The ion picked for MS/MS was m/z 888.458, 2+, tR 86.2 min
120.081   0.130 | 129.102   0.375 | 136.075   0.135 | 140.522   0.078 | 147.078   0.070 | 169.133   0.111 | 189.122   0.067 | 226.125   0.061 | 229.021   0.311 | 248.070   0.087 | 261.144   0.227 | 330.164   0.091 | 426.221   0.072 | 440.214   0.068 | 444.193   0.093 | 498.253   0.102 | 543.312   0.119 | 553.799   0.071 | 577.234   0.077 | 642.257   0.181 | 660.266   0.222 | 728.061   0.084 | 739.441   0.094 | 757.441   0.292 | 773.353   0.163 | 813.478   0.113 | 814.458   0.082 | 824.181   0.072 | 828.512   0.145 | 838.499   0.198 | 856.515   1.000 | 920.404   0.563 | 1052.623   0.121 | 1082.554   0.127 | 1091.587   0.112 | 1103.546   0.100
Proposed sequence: KLSDVTLVPVSC[+57.0215]SELE
P(correct): 90%
Theoretical neutral mass: 1774.9023 Da
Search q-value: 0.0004
Protein match: Putative hydrolase DDAH2 (DDAH2, O95865)
Protein's organism: Homo sapiens
Observed mass: 1774.901 Da
Matched peaks: 248.07 is SC[+57.0215] internal, 261.14 is y2, 330.16 is SEL internal, 444.19 is PVSC[+57.0215] internal, 543.31 is b5, 660.27 is PVSC[+57.0215]SE internal, 739.44 is b7-18, 757.44 is b7, 828.51 is a8, 838.50 is b8-18, 856.52 is b8, 920.40 is y8, 1052.62 is b10

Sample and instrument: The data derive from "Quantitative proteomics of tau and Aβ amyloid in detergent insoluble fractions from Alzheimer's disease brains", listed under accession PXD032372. Source species: Homo sapiens. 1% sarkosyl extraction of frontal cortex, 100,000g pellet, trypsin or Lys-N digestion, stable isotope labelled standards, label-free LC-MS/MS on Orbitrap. The sample: material: frontal cortex; clinical group: Alzheimer's disease. Digestion of the proteins employed Lys-N. Instrument and fragmentation method: Orbitrap Eclipse, HCD.